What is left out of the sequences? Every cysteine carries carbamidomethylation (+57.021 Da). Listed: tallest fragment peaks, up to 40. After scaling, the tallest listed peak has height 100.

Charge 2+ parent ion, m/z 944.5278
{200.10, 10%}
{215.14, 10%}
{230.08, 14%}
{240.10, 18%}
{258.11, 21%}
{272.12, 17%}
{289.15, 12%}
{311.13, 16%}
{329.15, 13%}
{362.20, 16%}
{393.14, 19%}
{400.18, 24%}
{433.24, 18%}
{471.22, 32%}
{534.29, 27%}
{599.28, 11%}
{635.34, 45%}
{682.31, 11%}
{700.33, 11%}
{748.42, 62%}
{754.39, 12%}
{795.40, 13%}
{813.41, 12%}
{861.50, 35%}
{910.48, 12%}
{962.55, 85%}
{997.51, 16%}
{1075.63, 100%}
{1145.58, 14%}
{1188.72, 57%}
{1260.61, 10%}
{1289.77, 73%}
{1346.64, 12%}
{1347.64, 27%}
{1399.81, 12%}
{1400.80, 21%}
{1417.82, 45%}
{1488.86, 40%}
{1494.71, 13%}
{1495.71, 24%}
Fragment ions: {"y3": 362.20, "y4": 433.24, "y5": 534.29, "y6": 635.34, "y7": 748.42, "y8": 861.50, "y9": 962.55, "y10": 1075.63, "y11": 1188.72, "y12": 1289.77, "y13": 1417.82, "y14": 1488.86, "b3": 272.12, "b4": 400.18, "b5": 471.22, "b6": 599.28, "b7": 700.33, "b8": 813.41, "y13-H2O": 1399.81, "y13-NH3": 1400.80, "b7-H2O": 682.31, "b8-H2O": 795.40, "internal QA": 200.10, "internal TL": 215.14, "internal EQ-H2O": 240.10, "internal EQ": 258.11, "internal AEQ-H2O": 311.13, "internal AEQ": 329.15}
Proposed peptide: AAEQAQTLLTILTTANTK (confidence 0.99)
Modified residues: none; Error: +5.2 ppm; Share of listed intensity explained: 82%; Backbone bonds with an ion: 13 of 17; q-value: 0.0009; Neutral mass: 1887.041 Da; Termini: one end was not made by the enzyme

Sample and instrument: The protein sample was treated with trypsin for digestion. Fragmentation was carried out by HCD.